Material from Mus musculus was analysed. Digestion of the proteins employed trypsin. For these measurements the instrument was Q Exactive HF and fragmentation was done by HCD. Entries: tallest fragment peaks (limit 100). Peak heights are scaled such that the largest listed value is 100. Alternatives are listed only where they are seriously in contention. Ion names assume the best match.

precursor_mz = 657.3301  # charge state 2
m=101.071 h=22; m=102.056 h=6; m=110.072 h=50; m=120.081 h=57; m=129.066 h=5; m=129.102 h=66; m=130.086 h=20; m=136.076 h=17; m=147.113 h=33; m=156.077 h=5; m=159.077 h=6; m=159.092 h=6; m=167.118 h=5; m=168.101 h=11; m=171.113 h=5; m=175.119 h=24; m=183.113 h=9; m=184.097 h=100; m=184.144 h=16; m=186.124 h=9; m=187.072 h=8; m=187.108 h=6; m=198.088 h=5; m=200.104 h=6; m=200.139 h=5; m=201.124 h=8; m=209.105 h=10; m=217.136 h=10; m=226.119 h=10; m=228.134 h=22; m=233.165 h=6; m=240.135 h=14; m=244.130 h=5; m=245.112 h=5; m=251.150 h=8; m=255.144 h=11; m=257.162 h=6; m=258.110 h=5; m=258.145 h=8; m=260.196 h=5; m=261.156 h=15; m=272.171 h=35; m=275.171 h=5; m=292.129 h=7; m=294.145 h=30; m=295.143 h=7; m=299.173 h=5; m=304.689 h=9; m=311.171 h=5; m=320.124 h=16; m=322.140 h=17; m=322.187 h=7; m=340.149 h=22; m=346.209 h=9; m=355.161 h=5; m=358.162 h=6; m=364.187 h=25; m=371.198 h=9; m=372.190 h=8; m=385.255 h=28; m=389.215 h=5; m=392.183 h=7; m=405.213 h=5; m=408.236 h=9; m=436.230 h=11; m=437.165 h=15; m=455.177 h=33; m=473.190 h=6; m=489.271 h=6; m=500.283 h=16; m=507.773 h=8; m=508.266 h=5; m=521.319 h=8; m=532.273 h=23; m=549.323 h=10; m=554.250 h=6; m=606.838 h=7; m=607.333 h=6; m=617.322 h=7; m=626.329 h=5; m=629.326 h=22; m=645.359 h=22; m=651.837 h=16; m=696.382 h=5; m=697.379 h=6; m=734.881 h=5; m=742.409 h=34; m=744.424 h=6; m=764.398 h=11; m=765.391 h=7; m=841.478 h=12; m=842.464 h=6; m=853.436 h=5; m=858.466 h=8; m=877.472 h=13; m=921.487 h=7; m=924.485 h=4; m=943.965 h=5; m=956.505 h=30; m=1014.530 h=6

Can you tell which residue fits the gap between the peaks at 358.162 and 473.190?
Gap: 115.028 | Match: aspartate (D) | Residue mass: 115.027

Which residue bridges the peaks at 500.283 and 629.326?
Difference 129.043, in line with glutamate (E) (residue mass 129.043).

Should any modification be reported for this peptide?
Yes. To be listed: succinylation on K2.

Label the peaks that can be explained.
a1 = 102.056, y1 = 175.119, y2-NH3 = 255.144, y2 = 272.171, b2-H2O = 340.149, b2 = 358.162, y3 = 385.255, b3-H2O = 455.177, b3 = 473.190, y4 = 500.283, b4-H2O = 554.250, y5 = 629.326, y6 = 742.409, y7 = 841.478, y8 = 956.505

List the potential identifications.
EK[Succinyl]DVLEDIPR
Probability correct: 0.99